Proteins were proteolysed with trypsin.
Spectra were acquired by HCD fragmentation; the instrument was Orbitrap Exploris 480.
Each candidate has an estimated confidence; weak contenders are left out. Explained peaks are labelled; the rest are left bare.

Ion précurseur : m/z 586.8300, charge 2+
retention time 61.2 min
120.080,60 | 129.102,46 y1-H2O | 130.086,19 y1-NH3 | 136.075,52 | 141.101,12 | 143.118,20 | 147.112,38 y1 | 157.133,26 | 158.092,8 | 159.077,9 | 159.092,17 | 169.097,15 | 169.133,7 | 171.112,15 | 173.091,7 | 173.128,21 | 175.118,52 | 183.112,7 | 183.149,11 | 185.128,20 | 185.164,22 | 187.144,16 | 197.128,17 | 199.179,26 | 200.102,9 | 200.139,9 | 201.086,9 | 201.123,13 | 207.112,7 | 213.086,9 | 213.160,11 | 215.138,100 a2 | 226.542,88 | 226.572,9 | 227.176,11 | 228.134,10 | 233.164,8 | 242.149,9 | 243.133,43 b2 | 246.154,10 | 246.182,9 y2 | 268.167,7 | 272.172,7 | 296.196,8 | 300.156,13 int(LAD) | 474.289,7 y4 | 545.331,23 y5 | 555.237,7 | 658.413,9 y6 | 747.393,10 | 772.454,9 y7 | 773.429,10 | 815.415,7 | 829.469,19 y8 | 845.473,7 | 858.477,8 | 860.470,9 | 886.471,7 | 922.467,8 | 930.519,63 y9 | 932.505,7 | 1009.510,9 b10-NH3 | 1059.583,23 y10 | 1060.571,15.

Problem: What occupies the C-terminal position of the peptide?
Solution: It is lysine (K).

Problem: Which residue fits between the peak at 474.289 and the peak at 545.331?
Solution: The gap is 71.042, which matches alanine (A), residue mass 71.037.

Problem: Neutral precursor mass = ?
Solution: Subtract 1.00728 from the m/z and multiply the result by 2: 1171.645 Da.

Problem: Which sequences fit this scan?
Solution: IETGNLADLVK
Chance of being right: 0.99

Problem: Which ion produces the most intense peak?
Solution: m/z 215.138 is identified as a2, representing the first 2 residues (IE), charge 1+, minus CO.

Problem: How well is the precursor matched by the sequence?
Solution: Referenced to the computed m/z of 586.8297, the error is +0.5 ppm.